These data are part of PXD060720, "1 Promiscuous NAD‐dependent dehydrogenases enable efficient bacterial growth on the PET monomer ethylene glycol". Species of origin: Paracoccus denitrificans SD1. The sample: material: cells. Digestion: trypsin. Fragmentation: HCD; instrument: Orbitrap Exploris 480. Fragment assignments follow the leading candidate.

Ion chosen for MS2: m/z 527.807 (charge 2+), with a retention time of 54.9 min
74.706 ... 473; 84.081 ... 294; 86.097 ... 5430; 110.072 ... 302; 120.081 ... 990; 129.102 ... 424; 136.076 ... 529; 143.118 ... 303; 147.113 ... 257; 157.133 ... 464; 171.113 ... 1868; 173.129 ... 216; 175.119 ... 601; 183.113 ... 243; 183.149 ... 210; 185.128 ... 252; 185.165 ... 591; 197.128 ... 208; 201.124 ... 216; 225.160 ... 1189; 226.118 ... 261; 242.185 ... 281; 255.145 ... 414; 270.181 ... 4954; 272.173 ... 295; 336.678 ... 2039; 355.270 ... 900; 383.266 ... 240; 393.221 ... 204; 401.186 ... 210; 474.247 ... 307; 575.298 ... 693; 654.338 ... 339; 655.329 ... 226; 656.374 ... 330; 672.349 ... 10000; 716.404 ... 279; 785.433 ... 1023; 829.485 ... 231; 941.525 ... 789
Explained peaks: 86.097 is L/I immonium; 143.118 is a2; 171.113 is b2; 175.119 is y1; 242.185 is a3; 255.145 is y2-NH3; 270.181 is b3; 272.173 is y2; 336.678 is y6²⁺; 355.270 is a4; 383.266 is b4; 393.221 is y7²⁺; 401.186 is int(PTAM); 474.247 is y4; 575.298 is y5; 654.338 is y6-H2O; 655.329 is y6-NH3; 672.349 is y6; 785.433 is y7; 941.525 is y9
First choice: IGVIPTAMPR
Match confidence: secure, 99%
PTMs: none; Molecular formula: C47H83N13O12S; Monoisotopic mass: 1053.6005 Da; Explained intensity: 80%; Bonds covered: 8 of 9; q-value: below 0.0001; Protein's organism: Paracoccus denitrificans; Measured neutral mass: 1053.599 Da